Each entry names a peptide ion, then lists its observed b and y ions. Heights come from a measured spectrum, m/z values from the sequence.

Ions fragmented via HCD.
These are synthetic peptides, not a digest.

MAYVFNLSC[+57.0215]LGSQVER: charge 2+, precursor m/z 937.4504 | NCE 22
175.119	201	y(1)
203.085	60	b(2)
304.162	46	y(2)
366.148	401	b(3)
403.230	132	y(3)
465.217	225	b(4)
612.285	71	b(5)
618.321	171	y(5)
675.342	462	y(6)
705.346	47	y(12)++
726.328	49	b(6)
754.880	56	y(13)++
788.426	191	y(7)
836.412	229	y(14)++
839.412	261	b(7)
926.444	57	b(8)
948.457	316	y(8)
1035.489	999	y(9)
1148.573	267	y(10)
1199.559	58	b(10)
1262.616	455	y(11)
1409.684	589	y(12)
1508.753	135	y(13)

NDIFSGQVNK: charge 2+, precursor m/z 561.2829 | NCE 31
147.113	184	y(1)
230.077	522	b(2)
261.156	124	y(2)
343.161	559	b(3)
390.206	42	y(7)++
545.304	140	y(5)
632.336	494	y(6)
779.405	999	y(7)
892.489	254	y(8)

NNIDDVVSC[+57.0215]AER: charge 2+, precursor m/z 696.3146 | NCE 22
175.119	45	y(1)
229.093	659	b(2)
304.162	44	y(2)
342.177	504	b(3)
375.199	63	y(3)
457.204	96	b(4)
535.229	132	y(4)
572.231	103	b(5)
582.272	53	y(10)++
622.261	737	y(5)
639.293	54	y(11)++
671.299	202	b(6)
721.330	725	y(6)
770.368	157	b(7)
820.398	177	y(7)
857.400	27	b(8)
935.425	246	y(8)
1017.431	11	b(9)
1050.452	999	y(9)
1088.468	10	b(10)
1163.536	342	y(10)
1217.510	21	b(11)

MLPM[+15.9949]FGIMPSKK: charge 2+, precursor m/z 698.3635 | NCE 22
147.113	11	y(1)
245.132	51	b(2)
275.208	3	y(2)
459.293	36	y(4)
489.220	4	b(4)
527.775	3	y(9)++
576.301	999	y(10)++
590.333	19	y(5)
632.843	24	y(11)++
636.288	10	b(5)
693.310	11	b(6)
703.417	6	y(6)
760.439	22	y(7)
806.394	10	b(7)
907.507	17	y(8)
937.434	18	b(8)
1054.542	4	y(9)
1151.595	77	y(10)
1249.614	5	b(11)

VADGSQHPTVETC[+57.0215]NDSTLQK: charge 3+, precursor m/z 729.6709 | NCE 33
147.113	212	y(1)
171.113	923	b(2)
275.171	287	y(2)
286.140	143	b(3)
343.161	18	b(4)
388.255	207	y(3)
447.209	21	b(9)++
483.221	76	y(8)++
489.303	171	y(4)
533.745	30	y(9)++
576.335	434	y(5)
691.362	257	y(6)
695.311	209	b(7)
746.851	125	y(13)++
805.405	483	y(7)
815.380	180	y(14)++
893.411	167	b(9)
922.926	60	y(16)++
951.437	584	y(17)++
965.436	379	y(8)
992.480	118	b(10)
1008.950	999	y(18)++
1044.469	642	y(19)++
1066.483	424	y(9)
1121.522	174	b(11)
1195.526	238	y(10)
1294.594	74	y(11)
1395.642	58	y(12)
1492.695	542	y(13)

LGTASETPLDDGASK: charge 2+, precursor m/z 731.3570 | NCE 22
147.113	62	y(1)
171.113	43	b(2)
234.145	72	y(2)
272.160	129	b(3)
343.198	200	b(4)
362.203	76	y(4)
430.230	102	b(5)
477.230	96	y(5)
559.272	252	b(6)
560.262	58	y(11)++
592.257	90	y(6)
646.304	220	y(13)++
660.320	311	b(7)
674.815	120	y(14)++
705.341	38	y(7)
802.394	999	y(8)
903.442	572	y(9)
985.484	55	b(10)
1032.484	263	y(10)
1119.516	569	y(11)
1190.554	115	y(12)
1315.601	41	b(14)
1348.623	52	y(14)

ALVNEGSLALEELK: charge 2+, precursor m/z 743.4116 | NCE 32
147.113	167	y(1)
185.128	999	b(2)
260.197	159	y(2)
284.197	113	b(3)
389.239	118	y(3)
398.240	116	b(4)
518.282	229	y(4)
527.282	127	b(5)
631.366	275	y(5)
702.403	319	y(6)
815.487	227	y(7)
902.519	171	y(8)
959.541	810	y(9)
1088.583	311	y(10)
1202.626	640	y(11)
1301.695	216	y(12)